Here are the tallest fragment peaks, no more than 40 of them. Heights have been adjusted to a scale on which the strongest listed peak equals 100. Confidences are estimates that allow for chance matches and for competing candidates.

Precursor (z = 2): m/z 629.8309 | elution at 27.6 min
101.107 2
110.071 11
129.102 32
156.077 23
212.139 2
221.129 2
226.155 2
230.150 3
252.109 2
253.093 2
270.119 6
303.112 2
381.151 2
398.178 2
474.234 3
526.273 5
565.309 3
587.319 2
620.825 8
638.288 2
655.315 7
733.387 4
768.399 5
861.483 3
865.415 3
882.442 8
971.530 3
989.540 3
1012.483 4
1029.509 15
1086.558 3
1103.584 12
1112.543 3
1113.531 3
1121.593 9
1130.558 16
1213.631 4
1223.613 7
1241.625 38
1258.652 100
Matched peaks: {"y1 +H": 156.077, "y2 +N": 270.119, "y3 +Q": 398.178, "y4 +K": 526.273, "y5 +E": 655.315, "y6 +L": 768.399, "y7 +N": 882.442, "y8 +F": 1029.509, "y9 +T": 1130.558, "b2 +KT": 230.150, "b6": 733.387, "b7 +K": 861.483, "b8 +Q": 989.540, "b9 +N": 1103.584, "y2-H2O": 252.109, "y2-NH3": 253.093, "y3-NH3": 381.151, "y5-NH3": 638.288, "y7-NH3": 865.415, "y8-NH3": 1012.483, "y9-H2O": 1112.543, "y9-NH3": 1113.531, "b2-H2O": 212.139, "b4-NH3": 474.234, "b5-NH3": 587.319, "b8-H2O": 971.530, "b9-NH3": 1086.558, "a1": 101.107, "precursor-H2O^2+": 620.825, "precursor": 1258.652, "imm H": 110.071}
Peptide call: KTFNLEKQNH
Confidence in the match: secure
Chemical formula: C55H87N17O17 | Monoisotopic mass: 1257.6466 Da | Matched intensity: 73% | Protein: Non-POU domain-containing octamer-binding protein (NONO, Q15233) | Species: Homo sapiens | Residues the ladder does not order: none

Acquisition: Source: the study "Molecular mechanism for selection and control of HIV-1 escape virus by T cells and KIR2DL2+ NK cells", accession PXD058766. The study's record names Homo sapiens and Human immunodeficiency virus 1. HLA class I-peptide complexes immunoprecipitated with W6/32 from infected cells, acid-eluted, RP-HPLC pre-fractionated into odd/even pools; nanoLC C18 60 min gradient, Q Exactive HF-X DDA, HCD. Experimental condition: strain: CD4.221-C*12:02; material: B lymphoblastoid cells; treatment: HIV-1 NL4-3 PolV472A infection; genotype: virus Pol V472A mutant; time: 3 days post infection; extract: HLA class I peptides (W6/32 immunoprecipitation); fraction: even fraction pool. The workflow contained no protease digestion step.